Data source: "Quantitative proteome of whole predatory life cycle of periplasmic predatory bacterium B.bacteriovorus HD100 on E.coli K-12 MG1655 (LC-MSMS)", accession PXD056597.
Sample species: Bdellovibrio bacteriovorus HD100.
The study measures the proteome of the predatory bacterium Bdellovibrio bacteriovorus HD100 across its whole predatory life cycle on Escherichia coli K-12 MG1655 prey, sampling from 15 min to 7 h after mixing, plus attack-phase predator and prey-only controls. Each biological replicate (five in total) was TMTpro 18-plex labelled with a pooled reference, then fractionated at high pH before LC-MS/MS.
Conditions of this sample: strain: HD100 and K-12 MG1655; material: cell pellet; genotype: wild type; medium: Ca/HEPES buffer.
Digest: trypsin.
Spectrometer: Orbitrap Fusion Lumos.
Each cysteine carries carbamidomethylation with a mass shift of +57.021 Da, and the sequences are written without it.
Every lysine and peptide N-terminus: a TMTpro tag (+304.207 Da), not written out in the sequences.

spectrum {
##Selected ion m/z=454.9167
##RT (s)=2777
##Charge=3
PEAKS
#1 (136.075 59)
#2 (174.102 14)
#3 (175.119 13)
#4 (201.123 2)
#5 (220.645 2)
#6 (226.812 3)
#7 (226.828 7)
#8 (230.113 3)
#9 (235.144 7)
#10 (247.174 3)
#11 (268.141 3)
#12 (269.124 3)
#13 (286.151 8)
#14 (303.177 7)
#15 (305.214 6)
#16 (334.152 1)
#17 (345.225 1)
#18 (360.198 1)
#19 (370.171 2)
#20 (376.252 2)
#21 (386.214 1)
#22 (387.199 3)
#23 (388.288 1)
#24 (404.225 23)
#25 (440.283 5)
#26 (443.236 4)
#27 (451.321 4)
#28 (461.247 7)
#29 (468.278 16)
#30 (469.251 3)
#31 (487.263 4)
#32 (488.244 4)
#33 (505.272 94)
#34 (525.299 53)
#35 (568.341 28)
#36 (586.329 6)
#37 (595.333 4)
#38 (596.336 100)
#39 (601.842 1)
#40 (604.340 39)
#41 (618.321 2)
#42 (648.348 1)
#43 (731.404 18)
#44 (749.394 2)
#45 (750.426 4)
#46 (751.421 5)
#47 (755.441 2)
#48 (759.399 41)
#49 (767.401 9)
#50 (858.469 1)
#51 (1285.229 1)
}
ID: YGAYVTTQR
P(correct): 99%
Mods: only the fixed ones
Elemental formula: C55[13C]7H96N14[15N]2O18
Error: +1.4 ppm
Bond coverage: 8 of 8
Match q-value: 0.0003
Protein match: DNA topoisomerase 1 (topA, Q6MP96)
Protein positions: 626-634
Neutral mass: 1361.728 Da
Peak identities: 136.075 = Y immonium; 175.119 = y1; 201.123 = internal-VT; 230.113 = internal-TQ; 286.151 = y2-NH3; 303.177 = y2; 305.214 = tag ion; 386.214 = y3-H2O; 387.199 = y3-NH3; 404.225 = y3; 440.283 = a1; 468.278 = b1; 487.263 = y4-H2O; 488.244 = y4-NH3; 505.272 = y4; 525.299 = b2; 568.341 = a3; 586.329 = y5-H2O; 596.336 = b3; 604.340 = y5; 731.404 = a4; 749.394 = y6-H2O; 759.399 = b4; 767.401 = y6; 858.469 = b5